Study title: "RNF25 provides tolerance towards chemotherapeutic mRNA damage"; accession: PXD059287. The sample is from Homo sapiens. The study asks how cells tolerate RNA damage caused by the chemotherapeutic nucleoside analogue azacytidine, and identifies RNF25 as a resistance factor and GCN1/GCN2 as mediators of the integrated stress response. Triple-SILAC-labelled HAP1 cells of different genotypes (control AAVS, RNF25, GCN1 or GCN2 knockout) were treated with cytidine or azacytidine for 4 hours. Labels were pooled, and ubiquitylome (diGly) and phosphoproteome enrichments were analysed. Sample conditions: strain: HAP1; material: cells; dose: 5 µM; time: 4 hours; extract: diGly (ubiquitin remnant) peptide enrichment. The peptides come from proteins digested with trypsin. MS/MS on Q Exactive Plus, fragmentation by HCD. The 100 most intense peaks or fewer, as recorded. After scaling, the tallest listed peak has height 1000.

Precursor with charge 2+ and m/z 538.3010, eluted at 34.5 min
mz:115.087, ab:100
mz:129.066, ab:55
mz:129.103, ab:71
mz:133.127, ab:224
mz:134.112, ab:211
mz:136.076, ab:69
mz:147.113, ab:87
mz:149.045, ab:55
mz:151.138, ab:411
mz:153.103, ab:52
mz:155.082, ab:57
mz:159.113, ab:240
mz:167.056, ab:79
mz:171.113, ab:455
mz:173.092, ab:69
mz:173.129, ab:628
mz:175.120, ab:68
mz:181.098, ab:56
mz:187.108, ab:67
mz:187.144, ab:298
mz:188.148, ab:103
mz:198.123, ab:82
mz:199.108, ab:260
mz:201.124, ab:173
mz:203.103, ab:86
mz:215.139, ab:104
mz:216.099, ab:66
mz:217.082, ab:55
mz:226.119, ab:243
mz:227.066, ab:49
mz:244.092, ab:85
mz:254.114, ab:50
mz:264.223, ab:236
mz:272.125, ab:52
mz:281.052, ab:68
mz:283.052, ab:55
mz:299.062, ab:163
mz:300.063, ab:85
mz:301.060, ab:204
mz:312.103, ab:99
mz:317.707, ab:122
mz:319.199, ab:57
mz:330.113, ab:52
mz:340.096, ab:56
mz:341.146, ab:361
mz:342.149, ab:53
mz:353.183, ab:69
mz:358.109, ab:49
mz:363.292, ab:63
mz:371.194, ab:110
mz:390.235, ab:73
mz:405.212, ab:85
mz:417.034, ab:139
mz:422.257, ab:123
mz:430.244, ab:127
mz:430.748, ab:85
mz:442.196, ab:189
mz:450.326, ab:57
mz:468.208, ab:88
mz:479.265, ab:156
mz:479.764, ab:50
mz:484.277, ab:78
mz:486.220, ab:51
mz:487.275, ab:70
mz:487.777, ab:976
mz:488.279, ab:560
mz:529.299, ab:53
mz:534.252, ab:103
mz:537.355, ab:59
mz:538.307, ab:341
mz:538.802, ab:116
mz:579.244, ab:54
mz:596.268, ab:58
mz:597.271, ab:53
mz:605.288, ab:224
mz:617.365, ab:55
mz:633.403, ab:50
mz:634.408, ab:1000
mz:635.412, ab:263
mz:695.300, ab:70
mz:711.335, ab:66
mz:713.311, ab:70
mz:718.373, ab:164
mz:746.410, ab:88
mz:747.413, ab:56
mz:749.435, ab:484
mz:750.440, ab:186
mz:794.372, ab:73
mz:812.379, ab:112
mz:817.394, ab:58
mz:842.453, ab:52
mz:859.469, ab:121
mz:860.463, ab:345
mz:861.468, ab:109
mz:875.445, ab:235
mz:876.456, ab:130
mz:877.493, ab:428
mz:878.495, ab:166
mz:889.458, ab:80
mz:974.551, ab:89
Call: TPQDPSSVLK(+4.03)
Match confidence: 99%
Modified residues: a SILAC label on K10 | Chemical formula: C46H74[2H]4N12O17 | Theoretical neutral mass: 1074.5859 Da | Share of listed intensity explained: 60% | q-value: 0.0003 | Protein: Guanine nucleotide-binding protein-like 1 (GNL1, P36915) | Residues: 263-272 | Species: Homo sapiens | Precursor neutral mass: 1074.587 Da | Order not shown by the fragments: P5-S6
Ion assignments: y1-H2O (133.127); y1-NH3 (134.112); y1 (151.138); internal SV-CO (159.113); a2 (171.113); b2-H2O (181.098); internal SV (187.108); internal PQ-CO (198.123); b2 (199.108); internal QD-CO (216.099); internal PQ (226.119); internal QD (244.092); internal PSS-H2O (254.114); y2 (264.223); internal PSS (272.125); y6^2 (317.707); internal PQD (341.146); internal PQD isotope (342.149); y3 (363.292); internal PSSV (371.194); y8-H2O^2 (430.244); y8-H2O^2 isotope (430.748); b4 (442.196); y4 (450.326); y9-NH3^2 (479.265); y9-NH3^2 isotope (479.764); internal PSSVL (484.277); y9^2 (487.777); y9^2 isotope (488.279); precursor-H2O^2 (529.299); y6 (634.408); y6 isotope (635.412); b7-H2O (695.300); b7 (713.311); y7 (749.435); y7 isotope (750.440); b8-H2O (794.372); b8 (812.379); y8-NH3 (860.463); y8-NH3 isotope (861.468); y8 (877.493); y8 isotope (878.495); y9 (974.551)